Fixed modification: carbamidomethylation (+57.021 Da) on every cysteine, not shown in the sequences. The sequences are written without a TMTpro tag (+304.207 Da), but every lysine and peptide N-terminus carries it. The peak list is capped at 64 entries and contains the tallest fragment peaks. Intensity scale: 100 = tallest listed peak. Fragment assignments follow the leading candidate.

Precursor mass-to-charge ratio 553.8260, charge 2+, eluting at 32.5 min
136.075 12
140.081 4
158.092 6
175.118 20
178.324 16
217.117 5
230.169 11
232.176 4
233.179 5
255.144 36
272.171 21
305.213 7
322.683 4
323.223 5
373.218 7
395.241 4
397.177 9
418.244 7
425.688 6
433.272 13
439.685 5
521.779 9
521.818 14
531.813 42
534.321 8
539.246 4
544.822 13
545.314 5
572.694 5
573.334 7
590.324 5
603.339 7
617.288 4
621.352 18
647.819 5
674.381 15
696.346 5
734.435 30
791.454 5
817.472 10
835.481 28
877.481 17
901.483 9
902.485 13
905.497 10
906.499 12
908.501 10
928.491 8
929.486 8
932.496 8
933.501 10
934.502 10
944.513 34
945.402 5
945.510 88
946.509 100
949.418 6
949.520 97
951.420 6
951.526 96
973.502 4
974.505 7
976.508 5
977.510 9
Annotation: 175.118 -> y(1) +R, 272.171 -> y(2) +P, 373.218 -> y(3) +T, 573.334 -> y(5) +SL, 674.381 -> y(6) +T, 433.272 -> b(1) +Q, 534.321 -> b(2) +T, 621.352 -> b(3) +S, 734.435 -> b(4) +L, 835.481 -> b(5) +T, 158.092 -> y(1)-NH3, 255.144 -> y(2)-NH3, 603.339 -> b(3)-H2O, 817.472 -> b(5)-H2O, 544.822 -> precursor-H2O^2, 545.314 -> precursor-NH3^2, 305.213 -> cleaved tag
Best hit: QTSLTPR - secure, 99%
PTMs: only the fixed ones
Share of listed intensity explained: 25%
Bonds covered: 6 of 6
Protein's organism: Homo sapiens
Measured neutral mass: 1105.637 Da

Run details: organism=Homo sapiens. Sample conditions: strain: SK-N-BE(2)C; material: cells; medium: DMEM with 10% fetal bovine serum; mixed conditions: Regorafenib vs DMSO vehicle, DHODH shRNA knockdown vs LacZ control; fraction: fraction 7. Enzyme: trypsin. Tandem mass spectra were obtained on Orbitrap Fusion Lumos by means of HCD fragmentation.